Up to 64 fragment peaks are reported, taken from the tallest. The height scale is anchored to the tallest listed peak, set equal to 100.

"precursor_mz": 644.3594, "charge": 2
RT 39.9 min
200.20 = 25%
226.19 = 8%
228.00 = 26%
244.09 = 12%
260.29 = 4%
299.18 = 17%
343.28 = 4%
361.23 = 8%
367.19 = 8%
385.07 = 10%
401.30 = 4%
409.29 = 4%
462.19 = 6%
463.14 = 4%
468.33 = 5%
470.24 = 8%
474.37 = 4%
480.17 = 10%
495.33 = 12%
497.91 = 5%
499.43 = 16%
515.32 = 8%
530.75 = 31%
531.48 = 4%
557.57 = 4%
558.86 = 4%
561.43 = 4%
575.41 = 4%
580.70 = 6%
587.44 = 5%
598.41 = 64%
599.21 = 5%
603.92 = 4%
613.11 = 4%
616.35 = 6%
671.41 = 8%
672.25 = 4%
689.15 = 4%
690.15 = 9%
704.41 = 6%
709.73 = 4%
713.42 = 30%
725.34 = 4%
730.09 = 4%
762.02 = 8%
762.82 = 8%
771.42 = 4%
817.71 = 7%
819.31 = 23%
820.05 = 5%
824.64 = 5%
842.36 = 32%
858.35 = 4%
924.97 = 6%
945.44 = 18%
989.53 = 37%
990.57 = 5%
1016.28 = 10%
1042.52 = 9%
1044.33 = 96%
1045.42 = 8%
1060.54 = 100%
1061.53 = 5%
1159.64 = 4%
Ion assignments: 1060.54 (y9+); 1044.33 (b9+); 598.41 (y5+); 989.53 (y8+); 842.36 (y7+); 530.75 (y9++); 713.42 (y6+); 228.00 (b2+); 200.20 (a2+); 945.44 (b8+); 299.18 (b3+); 499.43 (y4+); 244.09 (y2+); 495.33 (y8++); 690.15 (b6+); 1042.52 (y9-H2O+); 226.19 (y2-H2O+); 1045.42 (b9+ isotope); 587.44 (y10++); 990.57 (y8+ isotope); 1061.53 (y9+ isotope); 343.28 (y3+); 771.42 (b7-H2O+)
Putative peptide: [Carbamidomethyl]-GIAFEDVRVPK
P(correct): 0.85
Lower-ranked matches: n/a
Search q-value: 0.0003
Protein match: Medium-chain specific acyl-CoA dehydrogenase, mitochondrial (Acadm, P45952)
Protein positions: 249-259
Organism: Mus musculus

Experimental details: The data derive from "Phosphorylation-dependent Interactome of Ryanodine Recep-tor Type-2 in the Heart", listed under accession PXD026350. The material is from Mus musculus. Sample conditions: material: heart ventricle lysate. The peptides result from digestion with trypsin. Acquisition: CID on LTQ Orbitrap Discovery. MS2 resolution: low (0.5 m/z tolerance).